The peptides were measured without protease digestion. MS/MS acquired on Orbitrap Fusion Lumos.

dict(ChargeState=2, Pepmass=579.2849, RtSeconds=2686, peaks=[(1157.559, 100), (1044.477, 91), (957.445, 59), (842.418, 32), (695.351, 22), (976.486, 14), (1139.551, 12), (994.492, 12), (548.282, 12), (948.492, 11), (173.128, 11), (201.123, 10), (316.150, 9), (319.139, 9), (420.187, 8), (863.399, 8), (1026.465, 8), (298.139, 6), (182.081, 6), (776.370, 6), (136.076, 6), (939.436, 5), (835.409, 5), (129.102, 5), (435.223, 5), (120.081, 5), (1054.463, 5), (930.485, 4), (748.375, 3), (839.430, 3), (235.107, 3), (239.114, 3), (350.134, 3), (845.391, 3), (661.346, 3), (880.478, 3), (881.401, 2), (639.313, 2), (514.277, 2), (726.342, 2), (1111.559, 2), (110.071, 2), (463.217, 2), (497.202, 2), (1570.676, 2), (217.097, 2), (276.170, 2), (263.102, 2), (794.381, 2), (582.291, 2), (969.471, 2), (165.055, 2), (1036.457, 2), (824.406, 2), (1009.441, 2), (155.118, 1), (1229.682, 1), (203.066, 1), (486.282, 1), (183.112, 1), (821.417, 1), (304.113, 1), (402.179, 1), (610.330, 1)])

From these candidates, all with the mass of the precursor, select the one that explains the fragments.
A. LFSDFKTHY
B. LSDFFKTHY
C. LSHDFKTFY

B, LSDFFKTHY. b and y ions matched in the spectrum: 9 for A, 13 for B and 5 for C.

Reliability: secure
Assignments:
y1 182.08
y2 319.14
y3 420.19
y4 548.28
y5 695.35
y6 842.42
y7 957.45
y8 1044.48
b2 201.12
b3 316.15
b4 463.22
b7 839.43
b8 976.49
y3-H2O 402.18
y6-H2O 824.41
y7-H2O 939.44
y8-H2O 1026.47
b2-H2O 183.11
b3-H2O 298.14
b7-H2O 821.42
a2 173.13
a4 435.22
a8 948.49
parent 1157.56
SD internal 203.07
DF-CO internal 235.11
TH internal 239.11
DF internal 263.10
FK internal 276.17
SDF internal 350.13
SDFF internal 497.20
FKTH internal 514.28
imm. H 110.07
imm. F 120.08
imm. Y 136.08